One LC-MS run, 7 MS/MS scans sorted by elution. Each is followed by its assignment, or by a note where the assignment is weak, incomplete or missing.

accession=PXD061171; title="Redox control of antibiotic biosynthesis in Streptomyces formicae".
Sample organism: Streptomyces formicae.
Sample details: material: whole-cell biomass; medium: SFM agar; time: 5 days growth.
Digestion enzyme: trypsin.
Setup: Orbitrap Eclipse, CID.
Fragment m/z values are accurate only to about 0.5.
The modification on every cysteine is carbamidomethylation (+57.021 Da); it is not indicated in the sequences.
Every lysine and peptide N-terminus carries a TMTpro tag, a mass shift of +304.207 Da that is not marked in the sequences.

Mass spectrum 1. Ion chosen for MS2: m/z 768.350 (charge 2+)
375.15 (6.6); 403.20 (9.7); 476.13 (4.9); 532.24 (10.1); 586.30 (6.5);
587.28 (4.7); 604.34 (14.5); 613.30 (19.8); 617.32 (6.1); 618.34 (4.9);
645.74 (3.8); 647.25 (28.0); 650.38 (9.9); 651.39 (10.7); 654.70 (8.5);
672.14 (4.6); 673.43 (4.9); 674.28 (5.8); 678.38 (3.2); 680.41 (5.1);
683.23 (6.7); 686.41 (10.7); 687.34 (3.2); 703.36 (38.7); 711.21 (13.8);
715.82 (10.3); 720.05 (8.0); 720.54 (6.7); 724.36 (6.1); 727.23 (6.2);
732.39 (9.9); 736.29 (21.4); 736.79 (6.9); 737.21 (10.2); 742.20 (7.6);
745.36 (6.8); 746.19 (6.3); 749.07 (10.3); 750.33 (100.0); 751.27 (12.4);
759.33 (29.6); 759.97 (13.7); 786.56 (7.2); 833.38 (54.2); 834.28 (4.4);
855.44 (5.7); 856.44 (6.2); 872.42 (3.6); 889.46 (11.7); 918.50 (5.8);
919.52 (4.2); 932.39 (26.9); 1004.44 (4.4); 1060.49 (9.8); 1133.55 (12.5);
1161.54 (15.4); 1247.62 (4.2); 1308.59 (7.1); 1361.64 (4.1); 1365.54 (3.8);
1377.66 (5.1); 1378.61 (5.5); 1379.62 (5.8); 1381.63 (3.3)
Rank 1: no reliable match

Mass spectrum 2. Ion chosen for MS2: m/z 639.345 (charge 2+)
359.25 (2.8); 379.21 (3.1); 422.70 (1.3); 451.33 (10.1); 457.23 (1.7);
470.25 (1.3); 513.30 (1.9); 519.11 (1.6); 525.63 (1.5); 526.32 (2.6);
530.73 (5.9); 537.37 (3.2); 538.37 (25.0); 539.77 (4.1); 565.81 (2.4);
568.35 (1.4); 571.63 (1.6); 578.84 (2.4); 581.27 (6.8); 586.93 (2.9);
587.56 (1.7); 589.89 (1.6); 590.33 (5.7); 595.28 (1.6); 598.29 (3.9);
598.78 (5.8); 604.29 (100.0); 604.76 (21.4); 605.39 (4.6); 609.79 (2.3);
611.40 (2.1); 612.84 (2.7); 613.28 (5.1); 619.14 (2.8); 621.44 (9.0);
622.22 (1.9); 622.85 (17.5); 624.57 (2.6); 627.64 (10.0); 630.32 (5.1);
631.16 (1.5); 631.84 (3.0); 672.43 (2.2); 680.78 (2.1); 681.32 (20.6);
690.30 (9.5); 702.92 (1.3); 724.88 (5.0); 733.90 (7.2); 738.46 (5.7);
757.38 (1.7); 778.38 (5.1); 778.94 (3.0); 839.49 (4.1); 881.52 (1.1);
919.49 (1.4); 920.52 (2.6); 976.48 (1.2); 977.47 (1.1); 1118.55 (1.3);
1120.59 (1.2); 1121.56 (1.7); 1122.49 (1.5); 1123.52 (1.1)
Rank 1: unassigned

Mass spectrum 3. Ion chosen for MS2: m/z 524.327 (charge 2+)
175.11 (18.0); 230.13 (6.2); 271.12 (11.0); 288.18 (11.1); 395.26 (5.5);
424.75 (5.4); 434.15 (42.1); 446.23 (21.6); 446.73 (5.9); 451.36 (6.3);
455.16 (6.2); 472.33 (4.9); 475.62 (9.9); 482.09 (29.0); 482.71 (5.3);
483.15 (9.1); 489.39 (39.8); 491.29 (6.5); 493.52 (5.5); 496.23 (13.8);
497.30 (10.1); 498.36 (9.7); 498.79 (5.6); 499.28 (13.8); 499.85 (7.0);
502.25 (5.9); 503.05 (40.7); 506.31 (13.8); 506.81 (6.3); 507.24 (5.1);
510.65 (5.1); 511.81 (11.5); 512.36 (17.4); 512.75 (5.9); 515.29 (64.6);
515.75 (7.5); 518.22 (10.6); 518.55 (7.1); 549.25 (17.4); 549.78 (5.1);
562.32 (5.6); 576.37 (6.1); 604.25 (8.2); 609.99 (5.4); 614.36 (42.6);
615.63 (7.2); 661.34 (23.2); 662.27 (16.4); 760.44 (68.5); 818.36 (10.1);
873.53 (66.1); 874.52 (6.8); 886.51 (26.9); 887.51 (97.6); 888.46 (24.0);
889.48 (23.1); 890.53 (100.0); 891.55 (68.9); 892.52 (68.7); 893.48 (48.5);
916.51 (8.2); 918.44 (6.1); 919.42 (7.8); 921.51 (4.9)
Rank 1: EGLGVLR, probability 80%
Annotation:
- 175.11: y1+
- 271.12: y2-NH3+
- 288.18: y2+
- 434.15: b1+
- 491.29: b2+
- 515.29: precursor-H2O++
- 576.37: a3+
- 604.25: b3+
- 614.36: y6+
- 661.34: b4+
- 760.44: b5+
- 873.53: b6+
- 874.52: b6+ M+1

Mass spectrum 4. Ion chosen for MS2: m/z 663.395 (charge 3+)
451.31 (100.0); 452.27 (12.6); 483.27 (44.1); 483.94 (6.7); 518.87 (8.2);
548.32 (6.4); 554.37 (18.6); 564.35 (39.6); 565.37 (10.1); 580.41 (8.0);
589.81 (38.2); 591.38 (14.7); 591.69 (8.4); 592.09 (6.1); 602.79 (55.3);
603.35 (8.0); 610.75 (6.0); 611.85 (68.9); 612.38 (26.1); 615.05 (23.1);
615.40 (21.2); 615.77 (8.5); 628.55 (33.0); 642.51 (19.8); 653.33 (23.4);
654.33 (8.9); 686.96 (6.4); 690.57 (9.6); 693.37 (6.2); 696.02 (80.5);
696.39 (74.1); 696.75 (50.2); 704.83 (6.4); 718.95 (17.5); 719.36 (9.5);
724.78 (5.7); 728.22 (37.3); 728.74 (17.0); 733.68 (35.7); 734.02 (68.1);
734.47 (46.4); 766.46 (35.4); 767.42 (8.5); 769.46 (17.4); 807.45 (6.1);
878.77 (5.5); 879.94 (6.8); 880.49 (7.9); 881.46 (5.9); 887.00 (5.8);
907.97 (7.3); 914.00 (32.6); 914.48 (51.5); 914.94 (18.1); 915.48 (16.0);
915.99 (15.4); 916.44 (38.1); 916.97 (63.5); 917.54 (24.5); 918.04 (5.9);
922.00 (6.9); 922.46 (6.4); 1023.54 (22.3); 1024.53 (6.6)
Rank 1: LKDAADWEK, probability 50%
Annotation:
- 451.31: y1+
- 452.27: y1+ M+1
- 483.27: b3++
- 518.87: b4++
- 554.37: b5++
- 580.41: y2+
- 611.85: b6++
- 704.83: b7++
- 766.46: y3+
- 767.42: y3+ M+1
- 769.46: b8++
- 1023.54: y6+
- 1024.53: y6+ M+1

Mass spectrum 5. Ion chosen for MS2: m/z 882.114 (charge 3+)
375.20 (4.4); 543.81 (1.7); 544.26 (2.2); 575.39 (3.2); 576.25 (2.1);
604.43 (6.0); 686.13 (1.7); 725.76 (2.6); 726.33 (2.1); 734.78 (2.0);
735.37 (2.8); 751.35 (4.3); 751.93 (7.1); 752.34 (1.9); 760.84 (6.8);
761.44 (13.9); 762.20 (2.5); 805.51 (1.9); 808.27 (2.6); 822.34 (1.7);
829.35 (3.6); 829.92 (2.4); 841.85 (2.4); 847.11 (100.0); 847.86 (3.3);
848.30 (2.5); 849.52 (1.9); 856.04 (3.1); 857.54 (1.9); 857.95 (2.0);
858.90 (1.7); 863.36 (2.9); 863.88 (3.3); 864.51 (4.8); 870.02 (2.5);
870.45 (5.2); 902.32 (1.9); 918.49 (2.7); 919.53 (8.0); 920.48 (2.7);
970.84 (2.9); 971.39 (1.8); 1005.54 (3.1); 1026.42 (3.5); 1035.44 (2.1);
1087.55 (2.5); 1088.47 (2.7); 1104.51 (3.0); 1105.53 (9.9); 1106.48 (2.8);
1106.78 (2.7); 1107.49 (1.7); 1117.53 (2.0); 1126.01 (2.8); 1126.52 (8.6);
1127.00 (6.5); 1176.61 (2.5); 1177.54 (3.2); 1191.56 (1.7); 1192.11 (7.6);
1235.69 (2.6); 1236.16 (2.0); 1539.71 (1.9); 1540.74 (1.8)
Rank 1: unknown

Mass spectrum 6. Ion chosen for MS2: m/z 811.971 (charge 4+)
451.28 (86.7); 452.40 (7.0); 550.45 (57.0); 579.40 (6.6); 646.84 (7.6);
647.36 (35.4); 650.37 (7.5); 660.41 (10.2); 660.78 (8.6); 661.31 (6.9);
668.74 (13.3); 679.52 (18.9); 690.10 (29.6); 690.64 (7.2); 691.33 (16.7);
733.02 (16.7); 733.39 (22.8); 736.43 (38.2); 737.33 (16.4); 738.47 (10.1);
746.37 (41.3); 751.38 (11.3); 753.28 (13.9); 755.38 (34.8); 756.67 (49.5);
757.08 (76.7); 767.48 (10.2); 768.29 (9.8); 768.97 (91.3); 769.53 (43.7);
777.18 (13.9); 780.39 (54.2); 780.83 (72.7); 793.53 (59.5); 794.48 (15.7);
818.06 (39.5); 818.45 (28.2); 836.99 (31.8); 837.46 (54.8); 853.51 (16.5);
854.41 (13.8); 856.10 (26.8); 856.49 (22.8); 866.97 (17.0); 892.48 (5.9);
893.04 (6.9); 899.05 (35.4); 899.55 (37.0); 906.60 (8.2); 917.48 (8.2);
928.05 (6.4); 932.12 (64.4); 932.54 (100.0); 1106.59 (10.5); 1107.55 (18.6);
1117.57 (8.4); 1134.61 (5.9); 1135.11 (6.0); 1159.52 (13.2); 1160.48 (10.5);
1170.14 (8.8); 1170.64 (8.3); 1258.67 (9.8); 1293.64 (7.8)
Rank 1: KGDNLTVTVPVTYAEAALGGEVK, probability 60% or KGDNLTVTVPVSFTEAALGGEVK, probability 40%
The evidence is split between these peptides.
Annotation for the first candidate:
- 451.28: y1+
- 452.40: y1+ M+1
- 550.45: y2+
- 679.52: y3+
- 736.43: y4+
- 737.33: y4+ M+1
- 757.08: y12++
- 768.97: b9++
- 793.53: y5+
- 866.97: b11++
- 892.48: b3-NH3+
- 906.60: y6+
- 917.48: b12++
- 1135.11: b16++
- 1170.14: b17++

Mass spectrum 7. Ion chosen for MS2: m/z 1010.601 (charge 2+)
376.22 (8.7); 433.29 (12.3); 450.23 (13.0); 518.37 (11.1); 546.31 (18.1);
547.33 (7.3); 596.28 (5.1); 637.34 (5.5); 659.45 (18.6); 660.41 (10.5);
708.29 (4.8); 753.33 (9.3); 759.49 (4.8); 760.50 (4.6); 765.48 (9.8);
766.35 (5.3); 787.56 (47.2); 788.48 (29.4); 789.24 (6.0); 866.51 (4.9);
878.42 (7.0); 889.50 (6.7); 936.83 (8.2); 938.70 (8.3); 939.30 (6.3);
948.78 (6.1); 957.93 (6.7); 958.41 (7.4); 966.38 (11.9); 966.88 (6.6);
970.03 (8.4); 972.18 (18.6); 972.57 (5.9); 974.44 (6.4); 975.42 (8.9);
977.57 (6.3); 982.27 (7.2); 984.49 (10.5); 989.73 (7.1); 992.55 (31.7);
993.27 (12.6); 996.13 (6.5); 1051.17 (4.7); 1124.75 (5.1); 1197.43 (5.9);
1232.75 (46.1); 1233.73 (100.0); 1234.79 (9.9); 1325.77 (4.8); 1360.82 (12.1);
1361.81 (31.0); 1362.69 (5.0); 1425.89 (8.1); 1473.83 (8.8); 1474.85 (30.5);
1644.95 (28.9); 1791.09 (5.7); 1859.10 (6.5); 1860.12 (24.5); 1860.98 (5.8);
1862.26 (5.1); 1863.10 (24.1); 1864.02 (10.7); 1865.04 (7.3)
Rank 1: no peptide assigned